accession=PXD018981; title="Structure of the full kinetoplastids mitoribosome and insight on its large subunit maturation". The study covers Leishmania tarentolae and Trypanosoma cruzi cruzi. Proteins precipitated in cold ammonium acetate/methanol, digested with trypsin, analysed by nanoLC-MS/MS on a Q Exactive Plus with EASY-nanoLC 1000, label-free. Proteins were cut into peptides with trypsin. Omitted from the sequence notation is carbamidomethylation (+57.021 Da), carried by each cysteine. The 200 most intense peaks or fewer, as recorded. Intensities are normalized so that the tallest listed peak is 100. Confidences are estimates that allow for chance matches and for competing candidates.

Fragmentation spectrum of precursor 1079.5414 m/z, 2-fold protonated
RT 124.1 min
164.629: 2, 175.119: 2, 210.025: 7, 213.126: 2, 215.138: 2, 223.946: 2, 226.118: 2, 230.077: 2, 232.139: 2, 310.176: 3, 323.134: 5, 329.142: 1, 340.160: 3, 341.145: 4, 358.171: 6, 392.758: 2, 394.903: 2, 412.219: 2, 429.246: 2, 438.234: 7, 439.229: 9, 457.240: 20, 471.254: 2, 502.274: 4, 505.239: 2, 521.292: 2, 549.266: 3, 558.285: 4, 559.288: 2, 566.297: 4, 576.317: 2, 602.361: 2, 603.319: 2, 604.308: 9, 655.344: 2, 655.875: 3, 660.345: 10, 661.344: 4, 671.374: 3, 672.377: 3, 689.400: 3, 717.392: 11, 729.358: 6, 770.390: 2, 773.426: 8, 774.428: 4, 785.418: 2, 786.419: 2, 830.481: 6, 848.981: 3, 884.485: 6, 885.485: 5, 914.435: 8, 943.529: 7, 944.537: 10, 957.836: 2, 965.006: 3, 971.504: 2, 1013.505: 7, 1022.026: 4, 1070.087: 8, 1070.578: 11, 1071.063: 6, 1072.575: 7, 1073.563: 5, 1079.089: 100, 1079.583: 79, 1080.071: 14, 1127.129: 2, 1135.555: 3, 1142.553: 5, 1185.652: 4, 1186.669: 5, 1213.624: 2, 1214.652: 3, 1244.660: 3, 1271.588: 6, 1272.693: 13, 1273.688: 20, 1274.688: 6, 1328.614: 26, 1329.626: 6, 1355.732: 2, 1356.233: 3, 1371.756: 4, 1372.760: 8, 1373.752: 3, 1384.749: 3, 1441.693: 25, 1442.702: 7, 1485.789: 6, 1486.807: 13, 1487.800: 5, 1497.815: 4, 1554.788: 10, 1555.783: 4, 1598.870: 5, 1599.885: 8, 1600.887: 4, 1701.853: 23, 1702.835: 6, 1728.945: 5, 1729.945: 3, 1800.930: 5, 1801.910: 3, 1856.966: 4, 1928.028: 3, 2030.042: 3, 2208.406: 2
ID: DNKVFILGEEVGQYQGAYK
Reliability: confident, 99%
Elemental formula: C98H148N24O31; Precursor error: -2.8 ppm; Share of listed intensity explained: 32%; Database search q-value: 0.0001; Measured neutral mass: 2157.068 Da
What each peak is: y2 at 310.176, y4 at 438.234, y5 at 566.297, y6 at 729.358, y8 at 914.435, y9 at 1013.505, y10 at 1142.553, y11 at 1271.588, y12 at 1328.614, y13 at 1441.693, y14 at 1554.788, y15 at 1701.853, y16 at 1800.930, y17^2 at 965.006, y18^2 at 1022.026, b2 at 230.077, b3 at 358.171, b4 at 457.240, b5 at 604.308, b6 at 717.392, b7 at 830.481, b11 at 1244.660, y5-NH3 at 549.266, b3-H2O at 340.160, b3-NH3 at 341.145, b4-H2O at 439.229, b15-H2O at 1702.835, a5 at 576.317, a6 at 689.400, y12 13C at 1329.626, y13 13C at 1442.702, y14 13C at 1555.783
Probable second peptide in the scan: KTAQELNVSLEGIIGTGGGVGR (2+), giving y1 at 175.119, y2 at 232.139, b4 at 429.246, y6 at 502.274, b5 at 558.285, y7 at 603.319, y8 at 660.345, b6 at 671.374, y9 at 773.426, b7 at 785.418, b8 at 884.485, y11 at 943.529, y12 at 1072.575, y13 at 1185.652, y14 at 1272.693, y15 at 1371.756